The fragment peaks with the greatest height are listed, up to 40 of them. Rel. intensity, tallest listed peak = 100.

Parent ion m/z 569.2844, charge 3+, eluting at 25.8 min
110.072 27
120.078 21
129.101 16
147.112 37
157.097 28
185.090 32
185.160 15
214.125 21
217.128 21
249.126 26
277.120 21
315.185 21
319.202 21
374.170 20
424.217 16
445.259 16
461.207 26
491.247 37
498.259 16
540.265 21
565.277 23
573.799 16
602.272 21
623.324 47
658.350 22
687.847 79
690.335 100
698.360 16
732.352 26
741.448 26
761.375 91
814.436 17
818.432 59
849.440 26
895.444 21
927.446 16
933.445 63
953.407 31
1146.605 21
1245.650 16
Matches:
1. SPFEVNVDKAQGDATK, almost certain, 99%
Modified residues: none | Monoisotopic mass: 1704.8319 Da | Intensity explained: 59% | Bond coverage: 9 of 15 | Order not shown by the fragments: S1-P2, N6-D8, A10-Q11, G12-D13, A14-T15
Peak identities:
y1 147.11
y3 319.20
y5 491.25
y7 690.34
y8 818.43
y11^2 573.80
y12 1245.65
y12^2 623.32
y13^2 687.85
y14^2 761.38
b2 185.09
b4 461.21
y1-18 129.10
y6-17 602.27
y11-17^2 565.28
a2 157.10
internal FE 277.12
internal PFE 374.17
imm(F) 120.08

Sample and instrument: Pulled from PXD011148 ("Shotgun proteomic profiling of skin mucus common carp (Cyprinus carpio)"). In terms of species, the sample is from Cyprinus carpio. Sample details: material: skin mucus; treatment: Ichthyophthirius multifiliis exposure by cohabitation; time: 9 days post-exposure; group: exposed 9 days. The enzyme used for digestion was trypsin. Recorded on TripleTOF 5600.